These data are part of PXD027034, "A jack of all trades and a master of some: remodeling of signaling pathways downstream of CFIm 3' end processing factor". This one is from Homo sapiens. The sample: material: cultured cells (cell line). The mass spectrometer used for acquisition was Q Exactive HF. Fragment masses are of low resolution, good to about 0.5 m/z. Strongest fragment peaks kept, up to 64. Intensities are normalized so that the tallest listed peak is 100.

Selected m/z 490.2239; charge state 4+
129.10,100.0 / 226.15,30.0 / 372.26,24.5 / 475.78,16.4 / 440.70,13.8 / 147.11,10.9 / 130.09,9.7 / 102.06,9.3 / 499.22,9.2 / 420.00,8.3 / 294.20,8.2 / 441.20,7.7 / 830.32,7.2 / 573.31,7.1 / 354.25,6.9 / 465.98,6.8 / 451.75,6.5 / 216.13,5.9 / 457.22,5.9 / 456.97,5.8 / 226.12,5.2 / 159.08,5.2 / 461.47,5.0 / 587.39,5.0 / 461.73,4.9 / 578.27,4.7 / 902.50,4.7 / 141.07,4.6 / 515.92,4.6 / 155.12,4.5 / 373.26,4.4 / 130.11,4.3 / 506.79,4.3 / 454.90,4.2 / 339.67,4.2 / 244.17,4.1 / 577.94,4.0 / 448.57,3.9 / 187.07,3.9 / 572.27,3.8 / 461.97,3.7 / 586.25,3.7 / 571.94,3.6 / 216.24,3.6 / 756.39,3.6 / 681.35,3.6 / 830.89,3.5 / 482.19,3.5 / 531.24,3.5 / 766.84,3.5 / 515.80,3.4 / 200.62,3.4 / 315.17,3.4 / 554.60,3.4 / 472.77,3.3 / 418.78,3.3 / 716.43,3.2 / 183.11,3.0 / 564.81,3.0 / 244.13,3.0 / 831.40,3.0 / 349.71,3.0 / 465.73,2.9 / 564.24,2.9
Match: no reliable match